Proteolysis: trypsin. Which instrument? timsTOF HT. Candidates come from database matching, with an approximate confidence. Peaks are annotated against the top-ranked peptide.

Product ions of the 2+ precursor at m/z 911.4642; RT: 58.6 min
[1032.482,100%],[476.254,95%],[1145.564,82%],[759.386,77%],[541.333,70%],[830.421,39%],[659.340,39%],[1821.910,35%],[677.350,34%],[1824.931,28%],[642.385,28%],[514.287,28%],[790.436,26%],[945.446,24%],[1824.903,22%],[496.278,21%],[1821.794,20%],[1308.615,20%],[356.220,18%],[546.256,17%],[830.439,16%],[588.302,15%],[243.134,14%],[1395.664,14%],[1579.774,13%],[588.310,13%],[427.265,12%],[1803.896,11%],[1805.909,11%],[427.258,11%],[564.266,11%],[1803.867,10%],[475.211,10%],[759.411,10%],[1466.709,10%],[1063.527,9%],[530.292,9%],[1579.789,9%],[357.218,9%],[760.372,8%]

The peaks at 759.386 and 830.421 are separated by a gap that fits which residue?
The peaks are 71.035 apart, matching alanine (A) with residue mass 71.037.

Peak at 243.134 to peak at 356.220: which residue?
The match is leucine or isoleucine (L/I): gap 113.086, residue mass 113.084.

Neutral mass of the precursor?
It is 1820.914 Da, since (m/z − 1.00728) × 2 gives that value.

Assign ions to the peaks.
ion	m/z
y4	476.254
y6	759.386
y7	830.421
y8	945.446
y9	1032.482
y10	1145.564
y11	1308.615
y12	1395.664
y13	1466.709
y14	1579.789
b2	243.134
b3	356.220
b4	427.258
b5	514.287
b6	677.350
b7	790.436
b10	1063.527
b5-18	496.278
b6-18	659.340
prec	1821.910

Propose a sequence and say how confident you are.
LELASYLSDAPWPMTK, 99%

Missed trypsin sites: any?
Count: 0.

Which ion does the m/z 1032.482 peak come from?
That's y9 at m/z 1032.482, in other words the last 9 residues (SDAPWPMTK), charge 1+.

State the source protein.
DUF2795 domain-containing protein (D1631_03820, A0A3M7TC45), residues 5 to 20.